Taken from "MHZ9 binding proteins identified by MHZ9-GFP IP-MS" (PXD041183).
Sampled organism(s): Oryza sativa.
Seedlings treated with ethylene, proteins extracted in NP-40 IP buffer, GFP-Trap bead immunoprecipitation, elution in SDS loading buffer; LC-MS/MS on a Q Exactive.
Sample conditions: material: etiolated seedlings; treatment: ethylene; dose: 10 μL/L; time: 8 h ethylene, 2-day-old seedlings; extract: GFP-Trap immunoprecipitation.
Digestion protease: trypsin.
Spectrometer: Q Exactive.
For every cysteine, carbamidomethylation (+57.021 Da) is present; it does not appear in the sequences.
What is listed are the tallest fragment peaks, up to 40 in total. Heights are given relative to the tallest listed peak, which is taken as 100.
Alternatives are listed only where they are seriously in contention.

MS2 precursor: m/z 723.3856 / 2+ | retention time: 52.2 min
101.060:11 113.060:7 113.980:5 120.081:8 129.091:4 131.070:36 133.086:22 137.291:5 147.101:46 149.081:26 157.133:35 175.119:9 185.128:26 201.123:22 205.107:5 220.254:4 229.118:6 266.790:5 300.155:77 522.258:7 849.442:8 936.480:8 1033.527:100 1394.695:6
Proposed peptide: AIDIPSLVDAFER (firm)
Mods: none
Mass error: +0.3 ppm
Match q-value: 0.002
Observed mass: 1444.757 Da
Termini: one end was not made by the enzyme
Stretches of unproven order: A1-I2, L7-E12
Annotation: y1 at 175.12, y7 at 849.44, y8 at 936.48, y9 at 1033.53, b2 at 185.13, b3 at 300.16, a2 at 157.13, internal SL at 201.12, internal ID at 229.12, F immonium at 120.08